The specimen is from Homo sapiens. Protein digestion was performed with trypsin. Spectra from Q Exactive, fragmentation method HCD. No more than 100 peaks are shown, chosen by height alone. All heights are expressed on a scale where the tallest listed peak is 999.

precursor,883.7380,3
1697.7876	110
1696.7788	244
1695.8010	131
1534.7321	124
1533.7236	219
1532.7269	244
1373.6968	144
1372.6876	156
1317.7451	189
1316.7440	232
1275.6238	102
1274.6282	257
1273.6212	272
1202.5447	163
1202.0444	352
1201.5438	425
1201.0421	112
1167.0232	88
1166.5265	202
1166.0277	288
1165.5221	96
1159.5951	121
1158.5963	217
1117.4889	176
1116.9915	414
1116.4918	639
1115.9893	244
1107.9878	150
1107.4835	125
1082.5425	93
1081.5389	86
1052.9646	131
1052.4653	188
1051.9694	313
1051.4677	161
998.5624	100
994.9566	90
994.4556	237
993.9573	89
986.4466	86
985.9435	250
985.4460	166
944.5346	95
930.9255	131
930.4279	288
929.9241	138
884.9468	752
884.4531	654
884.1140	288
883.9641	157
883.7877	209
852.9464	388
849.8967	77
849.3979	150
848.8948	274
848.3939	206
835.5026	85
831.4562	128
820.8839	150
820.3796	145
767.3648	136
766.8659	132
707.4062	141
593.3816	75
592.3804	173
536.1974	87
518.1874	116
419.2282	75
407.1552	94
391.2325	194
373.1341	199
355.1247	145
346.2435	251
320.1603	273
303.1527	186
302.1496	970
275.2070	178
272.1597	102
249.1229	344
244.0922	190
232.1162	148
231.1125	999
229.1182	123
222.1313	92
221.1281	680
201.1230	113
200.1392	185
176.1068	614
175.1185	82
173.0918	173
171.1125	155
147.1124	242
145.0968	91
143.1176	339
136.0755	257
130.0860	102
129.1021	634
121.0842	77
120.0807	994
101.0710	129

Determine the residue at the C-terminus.
K, that is, lysine.

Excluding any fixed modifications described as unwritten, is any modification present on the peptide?
Yes. Modification list: carbamidomethylation on C10, carbamidomethylation on C13 and deamidation on N16.

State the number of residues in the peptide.
Length: 21 residues.

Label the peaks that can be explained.
231.1125 = b2-H2O | 120.0807 = imm(F) | 302.1496 = b3-H2O | 221.1281 = a2 | 1116.4918 = y17++ 13C | 129.1021 = y1-H2O | 1116.9915 = y17++ 13C2 | 249.1229 = b2 | 143.1176 = internal AV-CO | 1051.9694 = y16++ 13C | 930.4279 = y14++ 13C | 848.8948 = y13++ 13C | 320.1603 = b3 | 1273.6212 = y10 | 136.0755 = imm(Y) | 1274.6282 = y10 13C | 346.2435 = y3 | 985.9435 = y15-NH3++ 13C | 1532.7269 = y12 | 1115.9893 = y17++ | 147.1124 = y1 | 1533.7236 = y12 13C | 1158.5963 = y9 | 848.3939 = y13++ | 373.1341 = internal EDQ | 391.2325 = a4 | 244.0922 = internal DQ | 1052.4653 = y16++ 13C2 | 303.1527 = b3-H2O 13C | 200.1392 = internal AK | 275.2070 = y2 | 1117.4889 = y17++ 13C3 | 592.3804 = y5 | 173.0918 = internal TA | 985.4460 = y15-NH3++ | 1051.4677 = y16++ | 1372.6876 = y11 | 171.1125 = internal AV | 1107.9878 = y17-NH3++ 13C | 849.3979 = y13++ 13C2 | 232.1162 = b2-H2O 13C | 355.1247 = internal EDQ-H2O | 1373.6968 = y11 13C | 707.4062 = y6 | 929.9241 = y14++ | 767.3648 = y12++ 13C | 766.8659 = y12++ | 930.9255 = y14++ 13C2 | 1052.9646 = y16++ 13C3 | 101.0710 = imm(Q) | 1107.4835 = y17-NH3++ | 1534.7321 = y12 13C2 | 229.1182 = internal VE | 1159.5951 = y9 13C | 201.1230 = internal VE-CO | 1201.0421 = y19++ | 130.0860 = y1-NH3 | 1275.6238 = y10 13C2 | 272.1597 = internal TAV | 998.5624 = y8 | 1165.5221 = y18++ | 407.1552 = internal DQY | 222.1313 = a2 13C | 145.0968 = internal TA-CO | 993.9573 = y15++ | 536.1974 = internal EDQY | 986.4466 = y15-NH3++ 13C2 | 835.5026 = y7 | 121.0842 = imm(F) 13C | 849.8967 = y13++ 13C3 | 419.2282 = b4 | 593.3816 = y5 13C

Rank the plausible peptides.
- FTAVEDQYYC(cam)VDC(cam)YKN(deam)FVAKK 99%

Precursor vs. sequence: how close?
Taking 883.7382 as the calculated m/z, the error equals -0.2 ppm.

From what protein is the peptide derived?
Four and a half LIM domains protein 1 (FHL1, Q13642), residues 200 to 220.